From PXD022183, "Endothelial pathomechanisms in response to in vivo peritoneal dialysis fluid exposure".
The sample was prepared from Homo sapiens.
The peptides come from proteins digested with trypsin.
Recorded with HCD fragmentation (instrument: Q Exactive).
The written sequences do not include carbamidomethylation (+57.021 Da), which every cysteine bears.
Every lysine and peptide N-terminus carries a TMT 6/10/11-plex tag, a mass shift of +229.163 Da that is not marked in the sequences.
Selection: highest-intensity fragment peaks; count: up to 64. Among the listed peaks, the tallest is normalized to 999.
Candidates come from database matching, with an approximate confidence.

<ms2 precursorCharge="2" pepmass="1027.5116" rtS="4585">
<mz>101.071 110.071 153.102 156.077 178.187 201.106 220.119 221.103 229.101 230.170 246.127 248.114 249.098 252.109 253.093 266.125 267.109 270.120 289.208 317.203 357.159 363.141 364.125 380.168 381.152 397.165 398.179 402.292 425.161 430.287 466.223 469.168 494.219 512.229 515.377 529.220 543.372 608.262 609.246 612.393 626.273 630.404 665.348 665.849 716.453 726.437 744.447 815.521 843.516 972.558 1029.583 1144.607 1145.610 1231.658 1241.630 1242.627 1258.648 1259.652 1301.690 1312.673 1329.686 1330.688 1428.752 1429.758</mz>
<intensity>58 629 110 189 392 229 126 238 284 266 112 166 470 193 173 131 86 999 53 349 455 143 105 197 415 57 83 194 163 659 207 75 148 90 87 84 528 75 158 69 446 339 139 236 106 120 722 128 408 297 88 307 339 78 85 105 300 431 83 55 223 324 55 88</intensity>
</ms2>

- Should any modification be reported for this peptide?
  No, there is none to report.

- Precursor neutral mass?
  2053.009 Da, the result of (m/z minus 1.00728) times 2.

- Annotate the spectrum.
  270.120 y(2) +HN, 398.179 y(3) +Q, 529.220 y(4) +M, 626.273 y(5) +P, 317.203 b(1) +S, 430.287 b(2) +L, 543.372 b(3) +L, 630.404 b(4) +S, 744.447 b(5) +N, 843.516 b(6) +V, 972.558 b(7) +E, 1029.583 b(8) +G, 1144.607 b(9) +D, 1258.648 b(10) +N, 1329.686 b(11) +A, 1428.752 b(12) +V, 252.109 y(2)-H2O, 253.093 y(2)-NH3, 380.168 y(3)-H2O, 381.152 y(3)-NH3, 609.246 y(5)-NH3, 612.393 b(4)-H2O, 726.437 b(5)-H2O, 1241.630 b(10)-NH3, 289.208 a(1), 402.292 a(2), 515.377 a(3), 716.453 a(5), 815.521 a(6), 1301.690 a(11), 201.106 internal PM-CO, 229.101 internal PM, 266.125 internal QH, 357.159 internal PMQ, 397.165 internal MQH, 494.219 internal PMQH, 101.071 imm(Q), 110.071 imm(H), 230.170 intact tag, 1145.610 b(9) 13C, 1242.627 b(10)-NH3 13C, 1259.652 b(10) 13C, 1330.688 b(11) 13C, 1429.758 b(12) 13C

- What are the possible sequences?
  SLLSNVEGDNAVPMQHN
Chance of being right: 0.99

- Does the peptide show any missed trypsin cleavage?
  Zero.

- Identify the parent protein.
  Carbonic anhydrase 1 (CA1, P00915), residues 229 to 245.

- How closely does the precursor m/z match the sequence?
  Against the calculated m/z of 1027.5123, the error is -0.7 ppm.